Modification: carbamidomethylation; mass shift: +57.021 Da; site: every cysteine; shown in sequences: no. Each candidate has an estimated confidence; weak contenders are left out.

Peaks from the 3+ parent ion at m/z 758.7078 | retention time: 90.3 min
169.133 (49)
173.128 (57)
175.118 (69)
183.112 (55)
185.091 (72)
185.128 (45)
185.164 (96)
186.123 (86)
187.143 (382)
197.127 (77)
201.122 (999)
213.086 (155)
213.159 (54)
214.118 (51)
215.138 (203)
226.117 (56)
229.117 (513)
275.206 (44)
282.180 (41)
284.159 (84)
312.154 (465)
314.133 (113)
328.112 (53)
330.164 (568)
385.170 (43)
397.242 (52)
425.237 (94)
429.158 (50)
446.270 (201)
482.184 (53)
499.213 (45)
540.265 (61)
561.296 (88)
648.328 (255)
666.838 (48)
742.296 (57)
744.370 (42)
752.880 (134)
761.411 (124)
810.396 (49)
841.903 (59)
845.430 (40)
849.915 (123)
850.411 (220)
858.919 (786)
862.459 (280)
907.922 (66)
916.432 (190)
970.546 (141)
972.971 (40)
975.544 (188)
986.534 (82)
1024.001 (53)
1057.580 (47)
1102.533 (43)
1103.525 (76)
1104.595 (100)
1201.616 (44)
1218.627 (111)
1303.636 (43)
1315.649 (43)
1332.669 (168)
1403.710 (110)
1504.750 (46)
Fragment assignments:
  201.122 a2
  858.919 y16^2
  330.164 b3
  229.117 b2
  312.154 b3-H2O
  187.143 int LT-CO
  862.459 y8
  648.328 y6
  850.411 y16-NH3^2
  215.138 int LT
  446.270 y4
  916.432 y17^2
  975.544 y9
  1332.669 y12
  213.086 int DP
  752.880 y14^2
  761.411 y7
  849.915 y16-H2O^2
  314.133 int PDT
  1218.627 y11
  1403.710 y13
  425.237 b4-H2O
  561.296 y5
  197.127 int LT-H2O
  185.091 int DP-CO
  907.922 y17-NH3^2
  540.265 b5-H2O
  328.112 int DPD
  429.158 int DPDT
  810.396 y15^2
  666.838 y12^2
  1504.750 y14
  499.213 int PDTAN
  275.206 y2
  1315.649 y12-NH3
  385.170 int PDTA
  744.370 y14-NH3^2
  972.971 y18^2
  845.430 y8-NH3
Best match: DLTLDPDTANNELTLSDGNKK [confident, 99%]
PTMs: none
Chemical formula: C94H156N26O39
Calculated monoisotopic mass: 2273.1023 Da
Matched intensity: 82%
Bond coverage: 16 of 20
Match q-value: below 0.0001
Protein match: B30.2/SPRY domain-containing protein (LOC115578220, A0A671WVN1)
Position in protein: 502-522
Taxon: Sparus aurata
Observed mass: 2273.102 Da
Order not fixed by the main ion series: D1-L2, N11-E12, G18-N19

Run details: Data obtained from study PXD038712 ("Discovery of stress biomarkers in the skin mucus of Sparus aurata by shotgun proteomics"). Sample source (organism): Sparus aurata. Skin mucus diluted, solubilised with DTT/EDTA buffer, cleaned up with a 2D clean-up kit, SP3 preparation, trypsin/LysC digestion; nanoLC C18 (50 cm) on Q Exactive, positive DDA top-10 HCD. Protease for the digest: trypsin. Instrument: Q Exactive.